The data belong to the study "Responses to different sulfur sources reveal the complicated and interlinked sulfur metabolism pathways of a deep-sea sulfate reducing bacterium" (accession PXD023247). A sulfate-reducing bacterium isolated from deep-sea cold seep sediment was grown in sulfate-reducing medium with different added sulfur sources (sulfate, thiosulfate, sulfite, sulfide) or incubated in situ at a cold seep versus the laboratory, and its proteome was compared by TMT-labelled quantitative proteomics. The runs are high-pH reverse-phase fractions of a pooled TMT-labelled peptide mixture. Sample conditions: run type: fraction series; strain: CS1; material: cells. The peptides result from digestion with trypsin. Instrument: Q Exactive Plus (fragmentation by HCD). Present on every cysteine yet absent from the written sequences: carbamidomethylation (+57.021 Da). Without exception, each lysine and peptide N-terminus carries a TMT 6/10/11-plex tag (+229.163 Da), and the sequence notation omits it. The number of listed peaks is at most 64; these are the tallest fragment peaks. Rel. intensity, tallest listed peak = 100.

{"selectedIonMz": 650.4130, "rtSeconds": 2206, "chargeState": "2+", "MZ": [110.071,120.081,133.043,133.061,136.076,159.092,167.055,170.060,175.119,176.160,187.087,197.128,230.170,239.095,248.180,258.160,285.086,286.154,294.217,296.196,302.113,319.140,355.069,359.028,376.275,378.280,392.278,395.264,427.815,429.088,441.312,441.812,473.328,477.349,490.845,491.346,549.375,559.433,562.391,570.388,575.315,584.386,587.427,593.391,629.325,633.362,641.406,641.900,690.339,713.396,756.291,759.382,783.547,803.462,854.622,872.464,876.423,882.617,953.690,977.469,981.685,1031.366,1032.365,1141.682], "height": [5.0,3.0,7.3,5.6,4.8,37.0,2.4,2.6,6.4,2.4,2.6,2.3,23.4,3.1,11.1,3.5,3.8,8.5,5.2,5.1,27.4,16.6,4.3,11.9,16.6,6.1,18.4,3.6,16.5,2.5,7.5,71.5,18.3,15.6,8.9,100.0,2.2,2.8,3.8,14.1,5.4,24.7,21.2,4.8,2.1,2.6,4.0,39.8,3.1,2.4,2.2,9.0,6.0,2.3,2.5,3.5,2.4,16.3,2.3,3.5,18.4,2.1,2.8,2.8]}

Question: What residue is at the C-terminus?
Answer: N, that is, asparagine.

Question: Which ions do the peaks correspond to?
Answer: 133.061 -> y1 | 319.140 -> y2 | 713.396 -> y6 | 587.427 -> b1 | 783.547 -> b3 | 882.617 -> b4 | 441.812 -> b4^2+ | 981.685 -> b5 | 491.346 -> b5^2+ | 584.386 -> b6^2+ | 302.113 -> y2-NH3 | 559.433 -> a1 | 854.622 -> a4 | 953.690 -> a5 | 641.406 -> precursor-H2O^2+ | 641.900 -> precursor-NH3^2+ | 197.128 -> PV internal | 258.160 -> VW-CO internal | 286.154 -> VW internal | 296.196 -> PVV internal | 395.264 -> PVVV internal | 159.092 -> imm. W | 230.170 -> cleaved tag

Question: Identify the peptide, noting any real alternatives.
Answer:
1. KPVVVWN | 95%

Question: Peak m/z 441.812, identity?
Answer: m/z 441.812 is identified as b4^2+, representing the first 4 residues (KPVV), charge 2+.